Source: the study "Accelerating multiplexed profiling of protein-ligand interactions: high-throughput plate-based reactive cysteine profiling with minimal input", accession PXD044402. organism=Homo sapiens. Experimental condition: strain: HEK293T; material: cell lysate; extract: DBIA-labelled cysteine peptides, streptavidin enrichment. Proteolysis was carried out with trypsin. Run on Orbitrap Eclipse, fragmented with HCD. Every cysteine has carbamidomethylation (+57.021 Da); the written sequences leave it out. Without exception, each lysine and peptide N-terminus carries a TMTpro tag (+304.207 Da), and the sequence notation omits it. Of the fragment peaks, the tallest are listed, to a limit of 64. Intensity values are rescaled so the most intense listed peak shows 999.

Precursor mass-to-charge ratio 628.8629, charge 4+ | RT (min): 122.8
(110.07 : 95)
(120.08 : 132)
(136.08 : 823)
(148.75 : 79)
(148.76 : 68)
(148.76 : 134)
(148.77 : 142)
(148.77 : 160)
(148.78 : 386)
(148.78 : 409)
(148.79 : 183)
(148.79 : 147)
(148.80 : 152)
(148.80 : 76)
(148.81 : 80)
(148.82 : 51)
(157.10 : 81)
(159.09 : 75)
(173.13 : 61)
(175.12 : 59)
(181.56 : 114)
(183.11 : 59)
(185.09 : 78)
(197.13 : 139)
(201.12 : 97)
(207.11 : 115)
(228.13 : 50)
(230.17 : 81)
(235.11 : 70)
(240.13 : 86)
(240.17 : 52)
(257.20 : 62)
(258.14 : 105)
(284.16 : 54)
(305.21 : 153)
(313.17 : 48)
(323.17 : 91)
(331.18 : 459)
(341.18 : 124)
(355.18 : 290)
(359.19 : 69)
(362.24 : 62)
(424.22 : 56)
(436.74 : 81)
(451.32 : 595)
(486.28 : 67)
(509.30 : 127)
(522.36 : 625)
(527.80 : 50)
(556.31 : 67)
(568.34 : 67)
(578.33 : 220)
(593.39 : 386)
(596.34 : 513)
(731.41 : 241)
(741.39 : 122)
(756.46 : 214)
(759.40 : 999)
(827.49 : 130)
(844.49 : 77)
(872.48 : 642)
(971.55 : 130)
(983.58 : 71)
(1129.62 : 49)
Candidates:
* GFSYLVTGVTTVGVAYAAK, probability 99%
Molecular formula: C105[13C]14H188N22[15N]4O32
Calculated mass: 2511.4234 Da
Precursor mass error: -0.4 ppm
Share of listed intensity explained: 63%
Bonds covered: 13 of 18
Measured neutral mass: 2511.422 Da
Stretches of unproven order: T7-G8, V9-V12, G13-V14
Interpreted peaks: {"120.08": "imm. F", "136.08": "imm. Y", "157.10": "internal GV", "173.13": "internal VT-CO", "183.11": "internal VT-H2O", "201.12": "internal VT", "207.11": "internal FS-CO", "228.13": "internal GVA", "235.11": "internal FS", "240.13": "internal VTG-H2O", "258.14": "internal VTG", "305.21": "whole tag", "359.19": "internal TGVT", "362.24": "b1", "451.32": "y1", "509.30": "b2", "522.36": "y2", "568.34": "a3", "578.33": "b3-H2O", "593.39": "y3", "596.34": "b3", "731.41": "a4", "741.39": "b4-H2O", "756.46": "y4", "759.40": "b4", "827.49": "y5", "844.49": "a5", "872.48": "b5", "971.55": "b6", "983.58": "y7", "1129.62": "b8"}